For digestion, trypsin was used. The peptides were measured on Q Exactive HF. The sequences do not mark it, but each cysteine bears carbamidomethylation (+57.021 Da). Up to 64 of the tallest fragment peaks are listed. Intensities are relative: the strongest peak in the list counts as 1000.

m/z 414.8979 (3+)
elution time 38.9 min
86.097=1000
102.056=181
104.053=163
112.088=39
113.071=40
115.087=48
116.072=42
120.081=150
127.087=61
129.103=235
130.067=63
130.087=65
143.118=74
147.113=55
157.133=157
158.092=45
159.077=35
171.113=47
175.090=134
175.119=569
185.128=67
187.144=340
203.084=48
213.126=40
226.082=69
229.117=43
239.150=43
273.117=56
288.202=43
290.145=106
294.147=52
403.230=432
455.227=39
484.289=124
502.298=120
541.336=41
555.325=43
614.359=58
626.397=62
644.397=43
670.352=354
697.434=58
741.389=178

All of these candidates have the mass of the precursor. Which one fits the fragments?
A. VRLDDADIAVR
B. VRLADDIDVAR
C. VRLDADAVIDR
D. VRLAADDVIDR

Candidate C.

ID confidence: high
Fragment ions:
- 175.119: y1 +R
- 290.145: y2 +D
- 403.230: y3 +I
- 502.298: y4 +V
- 484.289: b4
- 555.325: b5 +A
- 670.352: b6 +D
- 741.389: b7 +A
- 158.092: y1-NH3
- 273.117: y2-NH3
- 239.150: b2-NH3
- 143.118: int(AV-CO)
- 171.113: int(AV)
- 229.117: int(LD)
- 86.097: imm. L/I
- 112.088: imm. R-NH3